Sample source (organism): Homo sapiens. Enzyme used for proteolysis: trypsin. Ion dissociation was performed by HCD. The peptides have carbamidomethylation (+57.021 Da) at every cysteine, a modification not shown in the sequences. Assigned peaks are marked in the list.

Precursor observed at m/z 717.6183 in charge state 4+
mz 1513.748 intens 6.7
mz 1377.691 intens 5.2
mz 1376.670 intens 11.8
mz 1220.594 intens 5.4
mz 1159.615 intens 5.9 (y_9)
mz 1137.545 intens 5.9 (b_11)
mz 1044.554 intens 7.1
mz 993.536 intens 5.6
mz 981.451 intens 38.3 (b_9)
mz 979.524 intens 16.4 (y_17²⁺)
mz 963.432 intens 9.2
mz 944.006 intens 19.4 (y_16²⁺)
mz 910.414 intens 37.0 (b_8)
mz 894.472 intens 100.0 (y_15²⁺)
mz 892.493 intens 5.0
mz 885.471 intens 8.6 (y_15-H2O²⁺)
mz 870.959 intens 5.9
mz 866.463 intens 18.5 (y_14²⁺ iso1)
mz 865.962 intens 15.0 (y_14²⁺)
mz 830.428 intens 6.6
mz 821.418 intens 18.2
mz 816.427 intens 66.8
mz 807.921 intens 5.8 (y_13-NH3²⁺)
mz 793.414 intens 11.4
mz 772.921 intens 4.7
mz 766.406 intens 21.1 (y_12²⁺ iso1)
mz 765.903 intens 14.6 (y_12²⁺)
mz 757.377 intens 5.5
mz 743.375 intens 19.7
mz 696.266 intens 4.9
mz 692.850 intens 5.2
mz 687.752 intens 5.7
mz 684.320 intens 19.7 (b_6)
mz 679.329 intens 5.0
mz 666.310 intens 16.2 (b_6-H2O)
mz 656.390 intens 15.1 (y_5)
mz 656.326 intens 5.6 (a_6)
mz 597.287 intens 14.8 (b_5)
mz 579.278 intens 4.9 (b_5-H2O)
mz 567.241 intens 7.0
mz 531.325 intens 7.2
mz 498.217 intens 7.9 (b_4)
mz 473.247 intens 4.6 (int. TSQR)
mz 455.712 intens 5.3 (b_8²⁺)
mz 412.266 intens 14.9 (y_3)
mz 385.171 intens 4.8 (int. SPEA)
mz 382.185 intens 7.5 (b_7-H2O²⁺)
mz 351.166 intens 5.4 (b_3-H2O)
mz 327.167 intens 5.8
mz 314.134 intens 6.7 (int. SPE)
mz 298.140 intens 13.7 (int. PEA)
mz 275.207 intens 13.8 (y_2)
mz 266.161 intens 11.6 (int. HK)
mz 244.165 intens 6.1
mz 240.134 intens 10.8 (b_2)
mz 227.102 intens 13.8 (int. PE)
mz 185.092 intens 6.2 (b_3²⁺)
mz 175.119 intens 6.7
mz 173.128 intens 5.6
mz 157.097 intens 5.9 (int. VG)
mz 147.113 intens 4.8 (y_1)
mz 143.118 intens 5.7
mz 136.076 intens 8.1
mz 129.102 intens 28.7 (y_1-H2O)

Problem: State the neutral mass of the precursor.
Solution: In daltons, 2866.444, from (m/z − 1.00728) × 4.

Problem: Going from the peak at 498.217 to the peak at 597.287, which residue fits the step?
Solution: Observed 99.070, residue mass 99.068, matched to valine (V).

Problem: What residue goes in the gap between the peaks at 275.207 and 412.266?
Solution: The distance between the peaks is 137.059, which fits the residue mass of histidine (H), 137.059.

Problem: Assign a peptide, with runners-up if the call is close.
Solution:
  (-17.03)-QKEEVSPEAVGVTSQRPVFCPFHKK (prob. 99%)